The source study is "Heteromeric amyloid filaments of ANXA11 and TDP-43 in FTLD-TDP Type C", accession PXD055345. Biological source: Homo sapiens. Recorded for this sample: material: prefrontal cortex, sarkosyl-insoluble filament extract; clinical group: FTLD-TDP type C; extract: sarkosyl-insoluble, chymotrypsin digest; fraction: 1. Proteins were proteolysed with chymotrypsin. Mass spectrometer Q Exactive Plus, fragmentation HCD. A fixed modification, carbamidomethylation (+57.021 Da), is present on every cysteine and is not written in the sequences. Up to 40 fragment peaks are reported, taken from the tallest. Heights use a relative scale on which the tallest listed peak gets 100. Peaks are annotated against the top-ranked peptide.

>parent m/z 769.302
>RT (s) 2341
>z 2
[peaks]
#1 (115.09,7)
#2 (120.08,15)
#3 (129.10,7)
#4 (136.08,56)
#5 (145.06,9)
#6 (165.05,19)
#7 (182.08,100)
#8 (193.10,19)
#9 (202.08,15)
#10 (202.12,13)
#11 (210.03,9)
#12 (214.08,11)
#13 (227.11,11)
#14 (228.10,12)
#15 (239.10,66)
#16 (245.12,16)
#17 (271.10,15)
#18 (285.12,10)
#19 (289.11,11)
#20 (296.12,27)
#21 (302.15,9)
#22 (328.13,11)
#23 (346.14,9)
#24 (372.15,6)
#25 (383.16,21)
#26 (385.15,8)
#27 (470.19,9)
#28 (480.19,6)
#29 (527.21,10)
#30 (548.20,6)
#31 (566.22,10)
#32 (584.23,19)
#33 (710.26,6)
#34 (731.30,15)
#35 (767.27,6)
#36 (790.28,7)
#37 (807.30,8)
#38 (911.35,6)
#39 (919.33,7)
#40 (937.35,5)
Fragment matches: imm. F at 120.08, imm. Y at 136.08, int(GS) at 145.06, y1 at 182.08, int(SGG) at 202.08, b2-H2O at 227.11, b2-NH3 at 228.10, y2 at 239.10, b2 at 245.12, b3-NH3 at 285.12, int(GSSG) at 289.11, y3 at 296.12, b3 at 302.15, b4-NH3 at 372.15, y4 at 383.16, y5 at 470.19, y6 at 527.21, y7-H2O at 566.22, y7 at 584.23, y8 at 731.30, b9-NH3 at 790.28, b9 at 807.30, b10-NH3 at 937.35
Assignment: SR(+0.98)GSSGGGCFGGSSGGY
P(correct): 90%
Calculated mass: 1536.5899 Da; Matched intensity: 74%; Bonds covered: 10 of 16; Organism: Homo sapiens